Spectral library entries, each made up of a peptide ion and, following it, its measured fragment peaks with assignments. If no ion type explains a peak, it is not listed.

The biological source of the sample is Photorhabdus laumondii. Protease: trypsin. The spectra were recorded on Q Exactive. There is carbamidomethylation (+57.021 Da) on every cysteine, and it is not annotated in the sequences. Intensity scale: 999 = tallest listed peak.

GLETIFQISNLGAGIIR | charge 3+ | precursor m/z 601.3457
129.0658	29	int. GA
143.1182	481	a2
171.1131	273	b2
175.1194	106	y1
187.1449	59	int. TI-CO
197.1287	23	int. TI-H2O
200.1391	37	int. NL-CO
201.1237	28	int. IS
202.0826	82	int. SN
203.1026	21	int. ET-CO
213.0870	74	int. ET-H2O
214.1550	34	int. QI-CO
215.1398	34	int. TI
228.1352	22	int. NL
231.0971	34	int. ET
233.1649	22	int. IF-CO
242.1496	39	int. QI
243.1342	21	int. LE
261.1604	20	int. IF
271.1770	52	y2-NH3
276.1346	243	int. FQ
288.2037	65	y2
300.1559	66	b3
315.1667	46	int. ISN
383.1931	140	b4-H2O
389.2188	79	int. IFQ
401.2050	90	b4
401.2884	28	y3
458.3091	270	y4
486.2969	33	a5
490.2684	20	int. TIFQ
496.2772	129	b5-H2O
514.2891	62	b5
529.3468	199	y5
562.3370	34	y11-H2O++
569.3410	28	y6-NH3
586.3682	999	y6
643.3438	46	b6-H2O
661.3504	29	b6
699.4522	190	y7
771.4017	58	b7-H2O
789.4144	38	b7
813.4955	231	y8
883.5010	84	y9-NH3
900.5270	400	y9
971.5253	20	b9-H2O
996.5845	45	y10-NH3
1013.6124	208	y10
1124.6456	25	y11-NH3
1141.6699	48	y11
1288.7416	35	y12
P(correct): 99%

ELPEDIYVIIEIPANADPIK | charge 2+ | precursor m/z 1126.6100
199.1080	39	int. PE-CO
211.1441	34	int. LP
215.1395	78	a2
227.1029	128	int. PE
243.1340	53	b2
342.1302	785	int. PED
356.2201	42	int. IIE
357.2505	236	y3
376.2237	34	int. IYV
392.1825	49	int. DIY
455.2146	373	int. LPED
455.2835	33	int. VIIE
469.2043	285	int. PANAD
491.2476	36	int. DIYV
543.3185	40	y5
566.2470	199	b5-H2O
584.2568	140	b5
618.2776	243	int. PEDIY
619.2734	74	int. PEDIY isotope
657.3596	54	y6
669.3482	72	a6
679.3324	171	b6-H2O
697.3408	189	b6
717.3450	279	int. PEDIYV
808.4254	58	y8-NH3
825.4478	999	y8
832.4124	50	a7
842.3909	88	b7-H2O
860.4026	143	b7
931.4753	44	a8
938.5319	364	y9
941.4639	61	b8-H2O
959.4736	277	b8
1049.5713	57	y10-H2O
1067.5756	462	y10
1072.5581	190	b9
1180.6597	685	y11
1185.6453	61	b10
1293.7446	717	y12
1314.6853	36	b11
1392.8143	352	y13
1555.8774	363	y14
1668.9691	50	y15
1783.9873	43	y16
P(correct): 99%

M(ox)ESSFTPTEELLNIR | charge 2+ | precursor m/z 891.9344
175.1193	92	y1
213.0872	32	b2-CH4SO
215.1394	155	int. EL-CO
225.1233	32	int. EL-H2O
243.1342	200	int. EL
249.0907	125	a2
259.0748	95	b2-H2O
277.0856	339	b2
288.2032	34	y2
346.1059	38	b3-H2O
356.2191	27	int. ELL
364.1175	149	b3
402.2464	66	y3
423.1929	25	int. SSFT
433.1365	87	b4-H2O
451.1494	49	b4
515.3301	54	y4
534.2159	29	b5-CH4SO
542.8038	40	y9++
580.2088	46	b5-H2O
593.3299	26	y10++
628.4142	68	y5
635.2645	40	b6-CH4SO
681.2560	56	b6-H2O
699.2652	50	b6
757.4584	62	y6
883.4289	27	precursor-NH3++
886.5029	38	y7
987.5512	40	y8
1066.5913	27	y9-H2O
1084.6012	999	y9
1185.6490	356	y10
1332.7194	150	y11
1419.7510	150	y12
1506.7806	210	y13
P(correct): 99%